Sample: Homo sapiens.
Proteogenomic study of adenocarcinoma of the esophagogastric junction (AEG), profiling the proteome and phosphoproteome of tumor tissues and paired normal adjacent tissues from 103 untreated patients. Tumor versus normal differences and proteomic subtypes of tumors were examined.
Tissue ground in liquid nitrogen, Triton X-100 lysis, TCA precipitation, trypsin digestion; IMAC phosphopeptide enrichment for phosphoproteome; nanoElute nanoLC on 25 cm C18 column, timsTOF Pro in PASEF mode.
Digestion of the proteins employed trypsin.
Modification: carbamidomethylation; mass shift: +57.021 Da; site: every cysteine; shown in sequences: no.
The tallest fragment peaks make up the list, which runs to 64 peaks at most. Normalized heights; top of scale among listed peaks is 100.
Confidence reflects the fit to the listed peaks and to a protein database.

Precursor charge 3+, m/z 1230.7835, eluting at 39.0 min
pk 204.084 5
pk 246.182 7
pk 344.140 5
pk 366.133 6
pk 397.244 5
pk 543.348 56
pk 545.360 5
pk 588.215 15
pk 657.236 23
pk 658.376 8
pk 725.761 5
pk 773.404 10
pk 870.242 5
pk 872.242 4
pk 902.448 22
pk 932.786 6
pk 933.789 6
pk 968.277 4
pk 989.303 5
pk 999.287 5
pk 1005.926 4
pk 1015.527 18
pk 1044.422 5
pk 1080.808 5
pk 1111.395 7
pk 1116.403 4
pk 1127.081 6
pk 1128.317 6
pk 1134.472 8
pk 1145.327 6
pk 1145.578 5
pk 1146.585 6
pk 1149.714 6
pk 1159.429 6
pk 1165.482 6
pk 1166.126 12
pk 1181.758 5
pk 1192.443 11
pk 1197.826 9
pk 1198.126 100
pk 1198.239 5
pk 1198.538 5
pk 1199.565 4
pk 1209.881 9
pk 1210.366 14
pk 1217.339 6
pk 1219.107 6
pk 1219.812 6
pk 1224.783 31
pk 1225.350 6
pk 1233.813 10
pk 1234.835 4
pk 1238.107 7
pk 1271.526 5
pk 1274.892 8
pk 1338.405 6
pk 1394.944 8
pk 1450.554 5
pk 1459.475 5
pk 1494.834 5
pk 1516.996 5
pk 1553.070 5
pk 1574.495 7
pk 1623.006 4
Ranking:
1. VDEEDS(ph)DEESHHDEMS(ph)EQEEELEDDPTVVK: 55%
2. VDEEDS(ph)DEES(ph)HHDEMSEQEEELEDDPTVVK: 30%
3. VDEEDSDEES(ph)HHDEMS(ph)EQEEELEDDPTVVK: 15%
The site of the modification is ambiguous.
From protein: Mitochondrial transcription rescue factor 1 (MTRES1, Q9P0P8)
Position in protein: 101-130
Protein's organism: Homo sapiens
Precursor neutral mass: 3689.329 Da
Fragment ions (first sequence):
pk 204.084 5 = ?
pk 246.182 7 = y2+
pk 344.140 5 = b3+
pk 366.133 6 = ?
pk 397.244 5 = internal-PTVV
pk 543.348 56 = y5+
pk 545.360 5 = ?
pk 588.215 15 = b5+
pk 657.236 23 = b6-H3PO4+
pk 658.376 8 = y6+
pk 725.761 5 = ?
pk 773.404 10 = y7+
pk 870.242 5 = b7+
pk 872.242 4 = ?
pk 902.448 22 = y8+
pk 932.786 6 = b15++
pk 933.789 6 = ?
pk 968.277 4 = ?
pk 989.303 5 = ?
pk 999.287 5 = b8+
pk 1005.926 4 = ?
pk 1015.527 18 = y9+
pk 1044.422 5 = ?
pk 1080.808 5 = b17++
pk 1111.395 7 = ?
pk 1116.403 4 = y27+++
pk 1127.081 6 = ?
pk 1128.317 6 = b9+
pk 1134.472 8 = ?
pk 1145.327 6 = ?
pk 1145.578 5 = ?
pk 1146.585 6 = ?
pk 1149.714 6 = ?
pk 1159.429 6 = ?
pk 1165.482 6 = ?
pk 1166.126 12 = ?
pk 1181.758 5 = ?
pk 1192.443 11 = ?
pk 1197.826 9 = ?
pk 1198.126 100 = prec-H3PO4+++
pk 1198.239 5 = ?
pk 1198.538 5 = ?
pk 1199.565 4 = ?
pk 1209.881 9 = ?
pk 1210.366 14 = ?
pk 1217.339 6 = ?
pk 1219.107 6 = ?
pk 1219.812 6 = ?
pk 1224.783 31 = prec-H2O+++
pk 1225.350 6 = ?
pk 1233.813 10 = ?
pk 1234.835 4 = ?
pk 1238.107 7 = ?
pk 1271.526 5 = ?
pk 1274.892 8 = ?
pk 1338.405 6 = b21++
pk 1394.944 8 = b22++
pk 1450.554 5 = ?
pk 1459.475 5 = b23++
pk 1494.834 5 = ?
pk 1516.996 5 = b24++
pk 1553.070 5 = ?
pk 1574.495 7 = b25++
pk 1623.006 4 = b26++